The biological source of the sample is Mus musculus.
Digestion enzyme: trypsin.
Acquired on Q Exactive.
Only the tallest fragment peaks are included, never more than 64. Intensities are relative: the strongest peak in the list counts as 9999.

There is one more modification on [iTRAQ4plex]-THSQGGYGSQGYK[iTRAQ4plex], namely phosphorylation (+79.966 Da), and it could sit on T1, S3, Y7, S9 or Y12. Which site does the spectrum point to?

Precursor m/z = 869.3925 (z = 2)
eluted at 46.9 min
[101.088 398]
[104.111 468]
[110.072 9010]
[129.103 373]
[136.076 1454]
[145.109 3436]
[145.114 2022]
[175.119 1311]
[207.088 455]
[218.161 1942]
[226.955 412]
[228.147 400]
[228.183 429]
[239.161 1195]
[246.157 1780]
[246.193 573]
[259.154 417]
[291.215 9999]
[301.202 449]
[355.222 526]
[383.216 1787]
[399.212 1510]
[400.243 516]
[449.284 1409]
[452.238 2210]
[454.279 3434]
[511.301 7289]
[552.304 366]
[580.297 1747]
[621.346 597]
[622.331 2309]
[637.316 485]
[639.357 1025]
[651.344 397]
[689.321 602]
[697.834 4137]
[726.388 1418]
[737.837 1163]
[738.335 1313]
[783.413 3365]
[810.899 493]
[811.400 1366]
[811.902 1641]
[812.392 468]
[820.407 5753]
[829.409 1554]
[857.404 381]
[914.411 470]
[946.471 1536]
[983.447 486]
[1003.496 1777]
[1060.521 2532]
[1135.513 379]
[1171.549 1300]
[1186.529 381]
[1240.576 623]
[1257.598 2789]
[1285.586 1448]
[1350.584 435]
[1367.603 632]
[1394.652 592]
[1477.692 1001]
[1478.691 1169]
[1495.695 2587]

S3 accounts for b(1) at 246.157 and b(2) at 383.216, which T1 cannot do. The site that agrees with y(7) at 946.471, y(8) at 1003.496 and y(9) at 1060.521 is S3 and not Y7. Compatible with y(6) at 783.413, y(8) at 1003.496 and y(9) at 1060.521: S3. Not compatible: S9. The modified site is S3, giving [iTRAQ4plex]-THS[Phospho]QGGYGSQGYK[iTRAQ4plex].

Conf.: 99%
Fragment matches: 110.072 is imm. H, 136.076 is imm. Y, 145.109 is tag ion, 218.161 is a(1), 246.157 is b(1), 291.215 is y(1), 355.222 is a(2), 383.216 is b(2), 452.238 is b(3)-98, 454.279 is y(2), 511.301 is y(3), 580.297 is b(4)-98, 621.346 is y(4)-18, 622.331 is y(4)-17, 637.316 is b(5)-98, 639.357 is y(4), 697.834 is y(12)-98(2+), 726.388 is y(5), 783.413 is y(6), 820.407 is precursor-98(2+), 857.404 is b(7)-98, 946.471 is y(7), 1003.496 is y(8), 1060.521 is y(9), 1171.549 is y(10)-17, 1186.529 is b(11)-98, 1257.598 is y(11)-98, 1394.652 is y(12)-98